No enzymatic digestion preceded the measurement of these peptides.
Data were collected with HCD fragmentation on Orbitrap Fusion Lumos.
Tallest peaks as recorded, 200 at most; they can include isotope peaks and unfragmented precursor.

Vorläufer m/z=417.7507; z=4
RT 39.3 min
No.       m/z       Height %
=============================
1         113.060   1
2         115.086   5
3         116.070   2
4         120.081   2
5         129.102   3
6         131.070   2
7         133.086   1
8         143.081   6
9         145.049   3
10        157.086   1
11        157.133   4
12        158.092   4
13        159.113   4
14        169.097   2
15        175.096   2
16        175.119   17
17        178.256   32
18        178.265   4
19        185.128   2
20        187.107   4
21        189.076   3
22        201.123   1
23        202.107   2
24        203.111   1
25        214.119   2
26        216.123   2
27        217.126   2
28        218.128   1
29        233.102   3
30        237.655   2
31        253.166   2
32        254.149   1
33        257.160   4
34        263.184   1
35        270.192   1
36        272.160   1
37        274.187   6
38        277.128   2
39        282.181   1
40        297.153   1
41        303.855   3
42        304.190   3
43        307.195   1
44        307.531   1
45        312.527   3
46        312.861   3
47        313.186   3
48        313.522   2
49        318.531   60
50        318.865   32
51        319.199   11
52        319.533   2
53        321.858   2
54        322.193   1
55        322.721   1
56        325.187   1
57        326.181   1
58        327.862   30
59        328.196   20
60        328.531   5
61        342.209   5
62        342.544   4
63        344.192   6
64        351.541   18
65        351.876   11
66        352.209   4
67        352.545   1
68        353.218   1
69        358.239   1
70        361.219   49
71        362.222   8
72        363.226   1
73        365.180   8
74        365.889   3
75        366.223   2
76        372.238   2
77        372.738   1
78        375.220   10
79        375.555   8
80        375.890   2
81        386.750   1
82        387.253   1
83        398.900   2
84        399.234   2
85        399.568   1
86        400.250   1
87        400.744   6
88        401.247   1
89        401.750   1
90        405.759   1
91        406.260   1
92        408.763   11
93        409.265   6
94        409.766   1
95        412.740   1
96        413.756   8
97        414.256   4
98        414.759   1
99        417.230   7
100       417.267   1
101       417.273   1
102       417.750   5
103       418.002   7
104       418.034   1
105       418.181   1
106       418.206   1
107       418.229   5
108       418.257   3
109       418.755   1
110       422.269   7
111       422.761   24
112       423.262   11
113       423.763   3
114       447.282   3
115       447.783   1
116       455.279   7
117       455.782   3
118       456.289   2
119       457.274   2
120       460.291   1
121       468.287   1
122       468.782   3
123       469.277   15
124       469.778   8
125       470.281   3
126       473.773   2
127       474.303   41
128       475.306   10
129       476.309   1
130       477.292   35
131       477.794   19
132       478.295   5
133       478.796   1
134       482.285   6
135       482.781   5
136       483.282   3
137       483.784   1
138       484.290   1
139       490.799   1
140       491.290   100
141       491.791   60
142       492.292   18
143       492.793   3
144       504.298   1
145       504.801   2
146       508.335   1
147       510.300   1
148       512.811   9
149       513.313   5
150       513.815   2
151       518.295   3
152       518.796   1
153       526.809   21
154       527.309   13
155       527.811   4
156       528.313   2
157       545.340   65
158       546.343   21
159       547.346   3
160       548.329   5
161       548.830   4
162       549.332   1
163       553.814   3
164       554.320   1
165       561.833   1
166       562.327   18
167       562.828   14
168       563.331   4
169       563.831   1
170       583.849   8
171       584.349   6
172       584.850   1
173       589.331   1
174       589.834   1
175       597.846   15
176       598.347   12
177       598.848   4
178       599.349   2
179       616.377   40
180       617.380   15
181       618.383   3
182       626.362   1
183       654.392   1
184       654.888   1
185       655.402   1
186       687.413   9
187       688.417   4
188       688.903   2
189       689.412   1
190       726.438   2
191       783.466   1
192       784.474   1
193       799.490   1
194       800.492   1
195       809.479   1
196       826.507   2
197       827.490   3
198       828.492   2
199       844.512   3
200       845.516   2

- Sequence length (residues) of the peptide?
  Residues: 15.

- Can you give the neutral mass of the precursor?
  Using (m/z − 1.00728) × 4, the mass is 1666.974 Da.

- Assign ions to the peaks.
  175.119: y1 +R; 274.187: y2 +V; 361.219: y3 +S; 474.303: y4 +L; 237.655: y4++; 545.340: y5 +A; 616.377: y6 +A; 687.413: y7 +A; 412.740: y8++ +H; 270.192: b2 +LR; 263.184: b4++ +VR; 372.238: b6++ +FA; 844.512: b7 +T; 422.761: b7++; 491.290: b8++ +H; 327.862: b8+++; 526.809: b9++ +A; 351.541: b9+++; 562.327: b10++ +A; 375.220: b10+++; 597.846: b11++ +A; 398.900: b11+++; 654.392: b12++ +L; 158.092: y1-NH3; 257.160: y2-NH3; 344.192: y3-NH3; 456.289: y4-H2O; 457.274: y4-NH3; 253.166: b2-NH3; 508.335: b4-NH3; 655.402: b5-NH3; 726.438: b6-NH3; 826.507: b7-H2O; 827.490: b7-NH3; 413.756: b7-H2O++; 482.285: b8-H2O++; 482.781: b8-NH3++; 518.295: b9-NH3++; 553.814: b10-NH3++; 589.331: b11-NH3++; 688.903: b13-H2O++; 417.750: precursor++++; 115.086: int. AA-CO; 143.081: int. AA; 157.133: int. AL-CO; 159.113: int. SV-CO; 169.097: int. SV-H2O; 185.128: int. AL; 187.107: int. SV; 201.123: int. LS; 214.119: int. AAA; 254.149: int. ALS-H2O; 272.160: int. ALS; 120.081: Imm-F; 328.196: b8+++ 13C; 328.531: b8+++ 13C2; 351.876: b9+++ 13C; 352.209: b9+++ 13C2; 352.545: b9+++ 13C3; 362.222: y3 13C; 363.226: y3 13C2; 372.738: b6++ 13C; 375.555: b10+++ 13C; 375.890: b10+++ 13C2; 399.234: b11+++ 13C; 399.568: b11+++ 13C2; 414.256: b7-H2O++ 13C; 414.759: b7-H2O++ 13C2; 418.002: precursor++++ 13C; 423.262: b7++ 13C; 423.763: b7++ 13C2; 475.306: y4 13C; 476.309: y4 13C2; 483.282: b8-NH3++ 13C; 483.784: b8-NH3++ 13C2; 484.290: b8-NH3++ 13C3; 491.791: b8++ 13C; 492.292: b8++ 13C2; 492.793: b8++ 13C3; 518.796: b9-NH3++ 13C; 527.309: b9++ 13C; 527.811: b9++ 13C2; 528.313: b9++ 13C3; 546.343: y5 13C; 547.346: y5 13C2; 554.320: b10-NH3++ 13C; 562.828: b10++ 13C; 563.331: b10++ 13C2; 563.831: b10++ 13C3; 589.834: b11-NH3++ 13C; 598.347: b11++ 13C; 598.848: b11++ 13C2; 599.349: b11++ 13C3; 617.380: y6 13C; 618.383: y6 13C2; 654.888: b12++ 13C; 688.417: y7 13C; 828.492: b7-NH3 13C; 845.516: b7 13C

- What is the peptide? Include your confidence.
  LRVRFATHAAALSVR
Reliability: very high, 99%

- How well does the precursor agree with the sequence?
  By calculation the m/z is 417.7509, which means an error of -0.4 ppm.

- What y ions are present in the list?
  y1, y2, y3, y4, y5, y6, y7 and y8.

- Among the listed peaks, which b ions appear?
  b2, b4, b6, b7, b8, b9, b10, b11 and b12.